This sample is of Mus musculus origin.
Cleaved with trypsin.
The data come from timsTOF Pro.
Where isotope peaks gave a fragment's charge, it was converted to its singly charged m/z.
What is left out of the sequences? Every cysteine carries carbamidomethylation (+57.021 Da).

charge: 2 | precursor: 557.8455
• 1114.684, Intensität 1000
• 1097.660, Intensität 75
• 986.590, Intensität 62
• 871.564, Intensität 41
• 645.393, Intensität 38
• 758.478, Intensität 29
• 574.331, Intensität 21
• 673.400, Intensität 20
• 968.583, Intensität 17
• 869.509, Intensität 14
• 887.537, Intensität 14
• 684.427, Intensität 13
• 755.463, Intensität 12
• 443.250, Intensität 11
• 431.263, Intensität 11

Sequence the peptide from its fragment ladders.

The precursor at m/z 557.8455 with charge 2+ has a neutral mass of 1113.676 Da.

y ions: C-terminus first, starting mass water plus a proton (19.018):
y ion 431.263: +412.245 = a gap of unknown composition
y ion 645.393: +214.130 = a gap (could be L/I + T, in either order)
y ion 758.478: +113.085 = L/I
y ion 871.564: +113.086 = L/I
y ion 986.590: +115.026 = D
Between the last y ion and the whole peptide (MH+): 128.09 = K

The b series goes from the N-terminus, and its starting value is a proton (1.007):
b ion 684.427: +683.420 = a gap of unknown composition
b ion 755.463: +71.036 = A
b ion 869.509: +114.046 = N
b ion 968.583: +99.074 = V
From the final b ion to the whole peptide (MH+ minus water): 128.09 = K

Result: KDLL[214.130 Da]ANVK, incomplete where a mass is shown. Mass does not tell L from I, so L stands for either.

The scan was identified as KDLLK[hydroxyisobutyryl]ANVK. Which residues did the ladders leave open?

214.130 = K[hydroxyisobutyryl] (calculated 214.132)
Peptide mass: 1113.676 Da (calculated).

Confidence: 90%
Ions assigned:
431.263: y(4)
645.393: y(5)
758.478: y(6)
871.564: y(7)
986.590: y(8)
684.427: b(5)
755.463: b(6)
869.509: b(7)
968.583: b(8)
1114.684: precursor